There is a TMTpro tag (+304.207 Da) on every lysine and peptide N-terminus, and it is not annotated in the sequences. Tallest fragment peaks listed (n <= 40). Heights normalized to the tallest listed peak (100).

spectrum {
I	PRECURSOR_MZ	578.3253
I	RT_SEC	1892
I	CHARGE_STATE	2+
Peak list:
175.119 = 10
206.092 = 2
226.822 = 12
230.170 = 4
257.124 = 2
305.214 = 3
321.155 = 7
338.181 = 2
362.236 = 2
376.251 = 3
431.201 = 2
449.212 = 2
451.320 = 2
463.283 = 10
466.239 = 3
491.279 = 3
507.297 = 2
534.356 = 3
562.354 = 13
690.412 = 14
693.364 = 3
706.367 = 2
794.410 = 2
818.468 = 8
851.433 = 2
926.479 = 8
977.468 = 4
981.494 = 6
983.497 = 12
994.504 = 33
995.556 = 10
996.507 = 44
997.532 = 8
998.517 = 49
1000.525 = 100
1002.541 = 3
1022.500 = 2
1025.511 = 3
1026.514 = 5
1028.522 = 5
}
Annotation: 175.119 -> y1, 338.181 -> y2, 466.239 -> y3, 693.364 -> y5, 794.410 -> y6, 362.236 -> b1, 463.283 -> b2, 562.354 -> b3, 690.412 -> b4, 818.468 -> b5, 321.155 -> y2-NH3, 449.212 -> y3-NH3, 534.356 -> a3, 305.214 -> whole tag
Matches:
1) GTVQQYR [firm]
Calculated mass: 1154.6369 Da | Precursor error: -0.7 ppm | Share of listed intensity explained: 20% | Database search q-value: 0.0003 | Stretches of unproven order: none

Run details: For digestion, trypsin was used. The experiment used Orbitrap Fusion Lumos as its mass spectrometer.